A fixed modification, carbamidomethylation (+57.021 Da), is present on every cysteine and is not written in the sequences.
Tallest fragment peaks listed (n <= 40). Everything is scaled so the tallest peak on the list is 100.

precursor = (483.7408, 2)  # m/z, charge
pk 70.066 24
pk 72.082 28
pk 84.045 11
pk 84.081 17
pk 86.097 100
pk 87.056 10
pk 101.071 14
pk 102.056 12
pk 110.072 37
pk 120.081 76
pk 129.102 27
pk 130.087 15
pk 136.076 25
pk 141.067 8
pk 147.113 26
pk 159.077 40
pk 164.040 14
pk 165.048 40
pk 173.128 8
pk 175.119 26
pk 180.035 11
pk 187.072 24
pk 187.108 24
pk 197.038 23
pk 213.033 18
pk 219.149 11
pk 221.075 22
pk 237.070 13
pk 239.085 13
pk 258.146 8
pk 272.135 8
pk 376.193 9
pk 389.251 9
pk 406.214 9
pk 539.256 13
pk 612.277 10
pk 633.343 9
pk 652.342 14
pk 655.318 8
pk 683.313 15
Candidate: DAFVQMQK
Match confidence: 98%
Mods: none; Theoretical neutral mass: 965.4641 Da; Precursor error: +3.1 ppm; Explained intensity: 37%; Cleavages seen: 4 of 7; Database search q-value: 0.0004; Species: Caenorhabditis elegans; Observed mass: 965.467 Da; Residues whose order the peaks leave open: D1-A2, V4-Q5, M6-Q7
Fragment ions: y1 (147.113), y3 (406.214), y5 (633.343), b2 (187.072), y1-H2O (129.102), y1-NH3 (130.087), y2-NH3 (258.146), a2 (159.077), V immonium (72.082), Q-NH3 immonium (84.045), K-NH3 immonium (84.081), Q immonium (101.071), F immonium (120.081)

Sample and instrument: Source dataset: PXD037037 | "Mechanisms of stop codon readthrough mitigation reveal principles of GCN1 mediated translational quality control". The study covers Caenorhabditis elegans and Homo sapiens. Enzyme used for proteolysis: trypsin. Note that the data were acquired on Q Exactive HF with HCD fragmentation.